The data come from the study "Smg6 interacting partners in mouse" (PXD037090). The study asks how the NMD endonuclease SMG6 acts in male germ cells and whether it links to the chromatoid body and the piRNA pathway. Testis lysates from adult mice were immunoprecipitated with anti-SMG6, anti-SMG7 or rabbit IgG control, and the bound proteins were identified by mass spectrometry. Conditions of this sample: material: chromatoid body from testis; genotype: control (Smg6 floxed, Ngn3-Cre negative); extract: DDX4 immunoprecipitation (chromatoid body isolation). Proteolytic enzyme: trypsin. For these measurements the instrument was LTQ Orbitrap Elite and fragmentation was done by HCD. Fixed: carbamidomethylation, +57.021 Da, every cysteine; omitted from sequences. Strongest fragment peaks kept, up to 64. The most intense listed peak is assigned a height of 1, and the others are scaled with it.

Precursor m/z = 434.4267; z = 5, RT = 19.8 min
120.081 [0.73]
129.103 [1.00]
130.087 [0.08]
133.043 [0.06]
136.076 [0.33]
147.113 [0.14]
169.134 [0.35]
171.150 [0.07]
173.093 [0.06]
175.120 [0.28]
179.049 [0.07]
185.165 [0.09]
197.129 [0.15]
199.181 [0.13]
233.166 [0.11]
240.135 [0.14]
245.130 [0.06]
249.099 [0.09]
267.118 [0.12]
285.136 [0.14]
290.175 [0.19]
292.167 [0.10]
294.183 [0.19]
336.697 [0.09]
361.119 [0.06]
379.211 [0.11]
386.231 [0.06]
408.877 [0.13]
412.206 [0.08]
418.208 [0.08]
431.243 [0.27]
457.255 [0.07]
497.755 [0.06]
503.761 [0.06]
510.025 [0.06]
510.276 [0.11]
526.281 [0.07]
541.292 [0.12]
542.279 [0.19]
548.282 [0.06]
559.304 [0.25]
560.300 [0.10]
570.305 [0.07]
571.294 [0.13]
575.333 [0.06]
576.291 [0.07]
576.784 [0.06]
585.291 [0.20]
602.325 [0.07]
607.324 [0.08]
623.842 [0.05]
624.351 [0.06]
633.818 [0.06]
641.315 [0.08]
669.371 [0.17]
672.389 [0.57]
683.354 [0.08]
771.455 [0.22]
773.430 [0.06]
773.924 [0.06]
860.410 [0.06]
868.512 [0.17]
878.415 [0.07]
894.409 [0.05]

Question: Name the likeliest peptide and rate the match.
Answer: MYKAECLEKFPVIQHFK
How sure: high, 99%

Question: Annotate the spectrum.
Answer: {"120.08": "Imm-F", "129.10": "y(1)-18", "130.09": "y(1)-17", "133.04": "Imm-C(cam)", "136.08": "Imm-Y", "147.11": "y(1)", "267.12": "a(2)", "290.18": "y(7)^3", "294.18": "y(2)", "336.70": "y(5)^2", "361.12": "int(AEC)", "379.21": "int(IQH)", "386.23": "y(6)^2", "431.24": "y(3)", "526.28": "int(IQHF)", "541.29": "y(4)-18", "542.28": "y(4)-17", "559.30": "y(4)", "575.33": "int(PVIQH)", "672.39": "y(5)", "771.46": "y(6)", "868.51": "y(7)"}

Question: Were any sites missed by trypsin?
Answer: Missed cleavage count: 2; located after K3 and K9.

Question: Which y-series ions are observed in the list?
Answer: y1, y2, y3, y4, y5, y6 and y7.

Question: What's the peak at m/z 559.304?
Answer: The peak at m/z 559.304 is the ion y(4), which here means the last 4 residues (QHFK), charge 1+.